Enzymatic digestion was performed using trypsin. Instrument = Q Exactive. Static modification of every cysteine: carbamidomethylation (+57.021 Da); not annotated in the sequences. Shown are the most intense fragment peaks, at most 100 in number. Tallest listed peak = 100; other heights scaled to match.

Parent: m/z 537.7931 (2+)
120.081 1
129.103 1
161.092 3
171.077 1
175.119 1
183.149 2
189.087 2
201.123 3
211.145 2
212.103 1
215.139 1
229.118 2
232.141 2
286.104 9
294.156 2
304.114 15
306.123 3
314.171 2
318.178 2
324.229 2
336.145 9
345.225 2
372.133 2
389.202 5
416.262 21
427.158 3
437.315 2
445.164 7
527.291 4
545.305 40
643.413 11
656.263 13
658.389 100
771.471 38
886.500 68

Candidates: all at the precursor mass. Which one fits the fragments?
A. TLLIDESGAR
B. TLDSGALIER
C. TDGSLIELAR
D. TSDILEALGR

Chosen: D (TSDILEALGR).

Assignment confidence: 0.99
Interpreted peaks: y6 658.389; y8 886.500; y5 545.305; y7 771.471; y4 416.262; b3 304.114; b3-H2O 286.104; y5-H2O 527.291; a2 161.092; int. DI-CO 201.123; y3 345.225; int. LEA 314.171; b2 189.087; y2 232.141; int. DI 229.118; y1 175.119; b2-H2O 171.077